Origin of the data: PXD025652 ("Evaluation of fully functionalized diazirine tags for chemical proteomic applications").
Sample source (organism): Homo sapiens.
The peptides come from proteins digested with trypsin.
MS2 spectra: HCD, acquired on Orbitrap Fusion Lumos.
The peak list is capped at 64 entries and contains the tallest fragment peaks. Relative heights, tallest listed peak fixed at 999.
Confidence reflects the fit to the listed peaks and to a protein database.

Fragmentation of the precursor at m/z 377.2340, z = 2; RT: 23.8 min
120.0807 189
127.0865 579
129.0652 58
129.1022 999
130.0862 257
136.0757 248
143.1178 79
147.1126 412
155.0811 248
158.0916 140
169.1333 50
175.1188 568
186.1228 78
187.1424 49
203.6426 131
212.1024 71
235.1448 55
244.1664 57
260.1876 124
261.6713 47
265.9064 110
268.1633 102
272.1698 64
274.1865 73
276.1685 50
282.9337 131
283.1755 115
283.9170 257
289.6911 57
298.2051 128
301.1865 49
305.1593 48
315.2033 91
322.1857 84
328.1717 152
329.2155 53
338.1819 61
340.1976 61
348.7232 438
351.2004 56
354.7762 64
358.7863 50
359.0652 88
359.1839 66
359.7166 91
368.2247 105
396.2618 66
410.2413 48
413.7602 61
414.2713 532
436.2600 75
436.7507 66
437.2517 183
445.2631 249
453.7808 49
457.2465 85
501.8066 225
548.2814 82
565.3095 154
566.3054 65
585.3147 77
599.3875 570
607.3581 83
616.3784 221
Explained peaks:
127.0865,a2
129.1022,y1-H2O
130.0862,y1-NH3
147.1126,y1
155.0811,b2
186.1228,y2-H2O
283.1755,PGK internal
348.7232,y7 2+
368.2247,parent-H2O 2+
396.2618,PGKI internal
437.2517,b5
599.3875,y6
607.3581,b7
Likeliest peptide: GPPGKIGK 55%; or another sequence or form 45%